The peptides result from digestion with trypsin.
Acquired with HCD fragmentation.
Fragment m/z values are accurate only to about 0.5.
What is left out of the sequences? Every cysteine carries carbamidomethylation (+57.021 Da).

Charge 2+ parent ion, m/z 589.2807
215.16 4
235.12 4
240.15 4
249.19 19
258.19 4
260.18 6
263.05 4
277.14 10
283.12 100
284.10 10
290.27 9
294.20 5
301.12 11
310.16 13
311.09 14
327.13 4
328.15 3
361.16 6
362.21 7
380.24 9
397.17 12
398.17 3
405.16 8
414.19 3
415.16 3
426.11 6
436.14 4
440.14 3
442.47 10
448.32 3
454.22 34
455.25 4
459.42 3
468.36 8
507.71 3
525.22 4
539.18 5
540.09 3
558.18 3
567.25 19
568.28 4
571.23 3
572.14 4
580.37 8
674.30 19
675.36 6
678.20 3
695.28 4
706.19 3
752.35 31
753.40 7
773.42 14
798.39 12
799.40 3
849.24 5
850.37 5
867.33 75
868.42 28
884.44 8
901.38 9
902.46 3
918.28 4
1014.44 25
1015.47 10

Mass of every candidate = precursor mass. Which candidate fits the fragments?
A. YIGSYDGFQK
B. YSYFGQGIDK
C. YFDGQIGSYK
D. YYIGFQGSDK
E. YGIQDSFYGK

The answer is C, YFDGQIGSYK.

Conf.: confident, 99%
Ion assignments: 283.12 = a2; 310.16 = y2; 311.09 = b2; 380.24 = y3-NH3; 397.17 = y3; 426.11 = b3; 436.14 = y4-H2O; 454.22 = y4; 507.71 = y9++; 567.25 = y5; 568.28 = y5 13C; 580.37 = p-H2O++; 695.28 = y6; 706.19 = b6-H2O; 752.35 = y7; 867.33 = y8; 1014.44 = y9; 1015.47 = y9 13C